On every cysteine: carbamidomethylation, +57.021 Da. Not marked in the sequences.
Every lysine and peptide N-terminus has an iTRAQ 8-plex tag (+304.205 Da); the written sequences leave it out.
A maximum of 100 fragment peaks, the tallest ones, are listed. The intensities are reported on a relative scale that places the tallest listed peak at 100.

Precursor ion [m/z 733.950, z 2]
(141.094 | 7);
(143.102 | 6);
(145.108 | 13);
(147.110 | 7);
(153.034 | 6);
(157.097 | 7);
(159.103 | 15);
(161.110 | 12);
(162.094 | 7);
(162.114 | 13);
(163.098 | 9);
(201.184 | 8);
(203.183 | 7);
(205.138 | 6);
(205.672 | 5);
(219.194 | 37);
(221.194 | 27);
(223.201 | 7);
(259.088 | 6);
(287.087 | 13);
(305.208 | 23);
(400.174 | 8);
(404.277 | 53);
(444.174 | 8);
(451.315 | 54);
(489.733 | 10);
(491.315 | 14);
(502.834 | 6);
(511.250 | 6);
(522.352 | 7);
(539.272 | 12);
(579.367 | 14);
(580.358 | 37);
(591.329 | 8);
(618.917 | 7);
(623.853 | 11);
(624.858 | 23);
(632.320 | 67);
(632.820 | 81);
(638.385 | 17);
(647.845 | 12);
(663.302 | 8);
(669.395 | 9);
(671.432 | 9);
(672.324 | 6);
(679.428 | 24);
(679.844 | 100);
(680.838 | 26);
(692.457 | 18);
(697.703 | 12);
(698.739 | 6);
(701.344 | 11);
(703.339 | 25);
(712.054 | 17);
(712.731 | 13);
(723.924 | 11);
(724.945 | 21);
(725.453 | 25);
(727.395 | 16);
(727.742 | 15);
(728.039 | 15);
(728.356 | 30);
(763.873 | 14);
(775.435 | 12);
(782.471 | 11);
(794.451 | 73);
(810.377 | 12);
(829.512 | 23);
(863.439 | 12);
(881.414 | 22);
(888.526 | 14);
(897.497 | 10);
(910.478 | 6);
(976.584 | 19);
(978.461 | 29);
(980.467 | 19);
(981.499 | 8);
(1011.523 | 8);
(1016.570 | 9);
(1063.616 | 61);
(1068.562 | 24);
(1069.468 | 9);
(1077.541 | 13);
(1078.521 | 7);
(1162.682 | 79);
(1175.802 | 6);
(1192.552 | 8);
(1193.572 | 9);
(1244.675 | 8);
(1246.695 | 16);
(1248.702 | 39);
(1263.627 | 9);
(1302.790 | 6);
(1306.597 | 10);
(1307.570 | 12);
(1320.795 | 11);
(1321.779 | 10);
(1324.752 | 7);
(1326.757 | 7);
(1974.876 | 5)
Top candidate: VSFHIQK (0.99)
PTMs: only the fixed ones; Share of listed intensity explained: 21%; Bond coverage: 6 of 6; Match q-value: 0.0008; From protein: Ribosomal protein L37 (PTTT1_LOCUS43732, A0A8J9SGK1); Protein positions: 25-31; Observed mass: 1465.885 Da; Order not shown by the fragments: none
Identified fragments: 305.208 tag ion, 404.277 b1, 451.315 y1, 491.315 b2, 579.367 y2, 638.385 b3, 692.457 y3, 724.945 precursor-H2O++, 725.453 precursor-H2O++ iso1, 775.435 b4, 829.512 y4, 888.526 b5, 976.584 y5, 1016.570 b6, 1063.616 y6

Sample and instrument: In terms of species, the sample is from Phaeodactylum tricornutum. Recorded for this sample: material: cells. Proteolysis: trypsin. Acquisition instrument: LTQ Orbitrap Velos.